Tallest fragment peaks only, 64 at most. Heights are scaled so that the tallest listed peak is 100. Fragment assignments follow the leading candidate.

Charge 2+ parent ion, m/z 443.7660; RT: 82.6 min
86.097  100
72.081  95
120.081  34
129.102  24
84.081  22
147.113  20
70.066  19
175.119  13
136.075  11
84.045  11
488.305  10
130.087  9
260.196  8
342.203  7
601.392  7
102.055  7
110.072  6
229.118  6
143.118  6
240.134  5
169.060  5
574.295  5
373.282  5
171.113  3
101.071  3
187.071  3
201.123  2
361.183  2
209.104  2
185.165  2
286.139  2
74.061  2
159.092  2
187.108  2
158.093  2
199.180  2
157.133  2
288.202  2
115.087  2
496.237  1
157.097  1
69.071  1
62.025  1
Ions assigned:
* 86.097 = immonium L/I
* 72.081 = immonium V
* 129.102 = y1-H2O
* 84.081 = immonium K-NH3
* 147.113 = y1
* 84.045 = immonium E-H2O
* 488.305 = y4
* 130.087 = y1-NH3
* 260.196 = y2
* 342.203 = LDL internal
* 601.392 = y5
* 102.055 = a1
* 229.118 = LD internal
* 169.060 = b2-H2O
* 373.282 = y3
* 187.071 = b2
* 201.123 = LD-CO internal
* 286.139 = b3
* 496.237 = b5-H2O
* 157.097 = GV internal
Sequences that fit: {"EGVLDLLK": "99%"}
Theoretical neutral mass: 885.5171 Da | Error: +0.4 ppm | Matched intensity: 73% | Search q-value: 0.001 | Precursor neutral mass: 885.517 Da | Order taken from the database: E1-G2

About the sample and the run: Taxon: Phaeocystis antarctica. Enzyme used for proteolysis: trypsin. Instrument of acquisition: Q Exactive.